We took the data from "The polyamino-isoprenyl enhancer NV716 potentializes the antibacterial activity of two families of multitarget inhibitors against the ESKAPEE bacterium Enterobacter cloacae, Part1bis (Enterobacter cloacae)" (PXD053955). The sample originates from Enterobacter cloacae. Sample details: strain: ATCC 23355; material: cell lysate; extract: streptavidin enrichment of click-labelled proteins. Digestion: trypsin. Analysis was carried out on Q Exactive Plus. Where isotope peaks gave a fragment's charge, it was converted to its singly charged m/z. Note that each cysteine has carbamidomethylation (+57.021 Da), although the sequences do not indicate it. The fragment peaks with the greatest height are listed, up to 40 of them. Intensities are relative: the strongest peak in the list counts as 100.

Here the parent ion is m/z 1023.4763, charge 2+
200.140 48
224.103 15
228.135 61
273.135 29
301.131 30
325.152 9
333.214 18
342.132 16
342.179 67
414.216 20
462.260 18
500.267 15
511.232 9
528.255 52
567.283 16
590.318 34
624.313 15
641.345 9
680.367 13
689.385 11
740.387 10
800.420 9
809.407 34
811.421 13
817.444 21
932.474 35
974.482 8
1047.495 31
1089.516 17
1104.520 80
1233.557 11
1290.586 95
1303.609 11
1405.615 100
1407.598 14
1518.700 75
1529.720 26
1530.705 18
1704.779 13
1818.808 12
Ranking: {"NINWLDGEGN(+0.98)DQVQESVK": "secure"}
Chemical formula: C86H132N24O34
Calculated monoisotopic mass: 2044.9338 Da
Matched intensity: 81%
Bonds covered: 14 of 17
Residues the ladder does not order: N1-I2, S16-K18
Matched peaks:
200.14: a2
228.14: b2
273.14: int(NW-28)
301.13: int(NW)
325.15: b3-17
333.21: y3
342.18: b3
414.22: int(INW)
462.26: y4
500.27: a4
511.23: b4-17
528.26: b4
590.32: y5
624.31: b5-17
641.35: b5
689.39: y6
800.42: y7-17
817.44: y7
932.47: y8
1047.50: y9
1104.52: y10
1233.56: y11
1290.59: y12
1405.62: y13
1518.70: y14
1704.78: y15
1818.81: y16